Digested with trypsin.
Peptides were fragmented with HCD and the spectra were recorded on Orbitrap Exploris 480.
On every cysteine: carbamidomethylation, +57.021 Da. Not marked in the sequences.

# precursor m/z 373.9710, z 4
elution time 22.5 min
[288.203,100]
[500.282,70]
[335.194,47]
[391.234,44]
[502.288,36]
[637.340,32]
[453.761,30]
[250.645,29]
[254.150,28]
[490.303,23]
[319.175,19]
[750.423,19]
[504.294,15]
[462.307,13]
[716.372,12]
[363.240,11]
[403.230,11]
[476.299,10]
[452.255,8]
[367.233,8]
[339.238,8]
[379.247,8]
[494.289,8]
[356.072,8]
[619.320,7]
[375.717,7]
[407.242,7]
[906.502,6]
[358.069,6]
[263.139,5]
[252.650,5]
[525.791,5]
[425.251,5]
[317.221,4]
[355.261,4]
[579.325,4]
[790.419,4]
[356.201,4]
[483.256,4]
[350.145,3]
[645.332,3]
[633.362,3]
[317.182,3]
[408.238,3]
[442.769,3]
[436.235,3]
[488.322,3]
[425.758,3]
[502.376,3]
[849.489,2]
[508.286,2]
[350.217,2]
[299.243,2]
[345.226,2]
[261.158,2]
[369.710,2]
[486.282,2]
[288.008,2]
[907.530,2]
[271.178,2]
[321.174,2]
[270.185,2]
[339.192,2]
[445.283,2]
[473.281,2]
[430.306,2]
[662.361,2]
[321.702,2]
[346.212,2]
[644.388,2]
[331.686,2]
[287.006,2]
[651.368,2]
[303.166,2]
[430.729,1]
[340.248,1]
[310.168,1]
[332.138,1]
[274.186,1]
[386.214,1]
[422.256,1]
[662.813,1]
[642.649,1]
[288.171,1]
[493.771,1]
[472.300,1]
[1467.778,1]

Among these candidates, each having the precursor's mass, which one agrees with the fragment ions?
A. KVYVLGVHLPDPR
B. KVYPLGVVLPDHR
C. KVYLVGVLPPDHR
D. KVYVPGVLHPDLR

D, that is, KVYVPGVLHPDLR.

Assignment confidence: 0.99
Fragment ions: 250.645 y4++ | 254.150 internal-VPG | 263.139 internal-VY | 271.178 y2-NH3+ | 288.203 y2+ | 310.168 y5-H2O++ | 317.182 y11++++ | 319.175 y5++ | 335.194 y9+++ | 350.145 internal-HPD | 350.217 internal-VLH | 363.240 a3+ | 367.233 internal-PGVL | 375.717 y6++ | 391.234 b3+ | 403.230 y3+ | 407.242 internal-GVLH | 425.251 y7++ | 453.761 y8++ | 462.307 a4+ | 483.256 y4-NH3+ | 490.303 b4+ | 493.771 y9-NH3++ | 500.282 y4+ | 502.288 y9++ | 504.294 internal-PGVLH | 637.340 y5+ | 651.368 b12-NH3++ | 750.423 y6+ | 849.489 y7+